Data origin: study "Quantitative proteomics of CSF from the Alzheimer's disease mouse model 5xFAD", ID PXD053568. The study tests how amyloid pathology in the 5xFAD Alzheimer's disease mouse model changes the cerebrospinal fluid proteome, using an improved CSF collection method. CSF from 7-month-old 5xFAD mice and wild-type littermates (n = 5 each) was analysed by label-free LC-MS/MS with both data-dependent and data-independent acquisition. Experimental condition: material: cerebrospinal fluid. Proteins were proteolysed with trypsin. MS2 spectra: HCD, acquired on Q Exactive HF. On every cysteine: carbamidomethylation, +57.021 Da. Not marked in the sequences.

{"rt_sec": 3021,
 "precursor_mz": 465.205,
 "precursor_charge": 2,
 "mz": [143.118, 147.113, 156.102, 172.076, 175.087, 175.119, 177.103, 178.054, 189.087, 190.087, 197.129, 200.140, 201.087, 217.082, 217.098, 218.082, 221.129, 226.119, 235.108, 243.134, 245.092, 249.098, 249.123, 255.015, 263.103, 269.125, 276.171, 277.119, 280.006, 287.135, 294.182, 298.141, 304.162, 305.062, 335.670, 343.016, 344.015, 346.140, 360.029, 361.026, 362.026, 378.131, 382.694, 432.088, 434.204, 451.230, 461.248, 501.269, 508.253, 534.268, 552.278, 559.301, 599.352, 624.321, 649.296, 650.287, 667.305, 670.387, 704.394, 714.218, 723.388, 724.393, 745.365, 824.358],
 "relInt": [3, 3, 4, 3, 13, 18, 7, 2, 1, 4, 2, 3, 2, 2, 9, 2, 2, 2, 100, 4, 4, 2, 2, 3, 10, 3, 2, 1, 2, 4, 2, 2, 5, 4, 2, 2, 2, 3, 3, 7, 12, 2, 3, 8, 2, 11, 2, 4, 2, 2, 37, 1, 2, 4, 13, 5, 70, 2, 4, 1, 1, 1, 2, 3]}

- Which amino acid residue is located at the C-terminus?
  Arginine (R).

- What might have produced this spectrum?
  - DFDTFER (near certain, 99%)

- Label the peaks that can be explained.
  175.119 [y1] | 189.087 [int(DT-CO)] | 217.082 [int(DT)] | 221.129 [int(TF-CO)] | 235.108 [a2] | 245.092 [b2-H2O] | 249.123 [int(TF)] | 263.103 [b2] | 277.119 [int(FE)] | 287.135 [y2-NH3] | 304.162 [y2] | 378.131 [b3] | 434.204 [y3-NH3] | 451.230 [y3] | 534.268 [y4-H2O] | 552.278 [y4] | 649.296 [y5-H2O] | 667.305 [y5]

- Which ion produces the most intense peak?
  The m/z 235.108 peak is a2, meaning the first 2 residues (DF), charge 1+, minus CO.

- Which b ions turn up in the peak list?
  b2 and b3.